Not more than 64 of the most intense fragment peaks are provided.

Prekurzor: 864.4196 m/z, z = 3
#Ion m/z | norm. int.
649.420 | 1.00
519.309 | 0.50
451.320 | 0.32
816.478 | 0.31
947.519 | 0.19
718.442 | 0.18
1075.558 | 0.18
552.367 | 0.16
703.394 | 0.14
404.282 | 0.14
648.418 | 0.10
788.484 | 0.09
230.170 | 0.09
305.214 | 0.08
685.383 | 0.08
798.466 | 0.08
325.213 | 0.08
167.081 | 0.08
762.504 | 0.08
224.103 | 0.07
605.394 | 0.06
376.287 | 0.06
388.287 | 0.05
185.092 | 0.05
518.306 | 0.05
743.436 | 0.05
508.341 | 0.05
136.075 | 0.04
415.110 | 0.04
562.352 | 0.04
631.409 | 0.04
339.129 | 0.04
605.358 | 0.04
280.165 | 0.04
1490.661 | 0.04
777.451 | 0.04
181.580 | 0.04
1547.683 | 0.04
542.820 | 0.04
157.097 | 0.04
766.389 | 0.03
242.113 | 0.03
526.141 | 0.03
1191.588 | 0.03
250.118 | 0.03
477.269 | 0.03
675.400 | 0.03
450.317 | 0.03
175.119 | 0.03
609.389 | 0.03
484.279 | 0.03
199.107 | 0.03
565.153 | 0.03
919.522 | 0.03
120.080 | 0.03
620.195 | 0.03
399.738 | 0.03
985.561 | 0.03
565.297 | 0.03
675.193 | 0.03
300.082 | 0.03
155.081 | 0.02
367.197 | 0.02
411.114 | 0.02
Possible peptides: {"[TMTpro]-VDPSLMEDS[Phospho]DDGPSLPTK[TMTpro]": "85%", "[TMTpro]-VDPSLMEDSDDGPS[Phospho]LPTK[TMTpro]": "10%"}
Calculated monoisotopic mass: 2590.2371 Da
Mass error: -0.0 ppm
Explained intensity: 70%
Bond coverage: 10 of 17
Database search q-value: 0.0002
Protein: Protein RER1 (Rer1, Q9CQU3)
Position in protein: 87-104
Fragment matches for the leading candidate:
- y(1), 451.32
- y(2), 552.37
- y(3), 649.42
- y(3)(2+), 325.21
- y(4), 762.50
- b(1), 404.28
- b(2), 519.31
- b(4), 703.39
- b(5), 816.48
- b(6), 947.52
- b(8), 1191.59
- y(3)-H2O, 631.41
- b(4)-H2O, 685.38
- b(5)-H2O, 798.47
- b(11)-H3PO4, 1490.66
- b(12)-H3PO4, 1547.68
- a(1), 376.29
- a(4), 675.40
- a(5), 788.48
- a(6), 919.52
- int GP, 155.08
- int PS-CO, 157.10
- int PS-H2O, 167.08
- int PS, 185.09
- int PT, 199.11
- int GPS-H2O, 224.10
- int GPS, 242.11
- whole tag, 305.21

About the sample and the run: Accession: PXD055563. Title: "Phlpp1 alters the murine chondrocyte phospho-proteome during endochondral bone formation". The sample was taken from Mus musculus. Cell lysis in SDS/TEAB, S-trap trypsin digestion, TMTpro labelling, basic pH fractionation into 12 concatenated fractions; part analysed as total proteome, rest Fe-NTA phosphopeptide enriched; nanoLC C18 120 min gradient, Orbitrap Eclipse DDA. The peptides result from digestion with trypsin.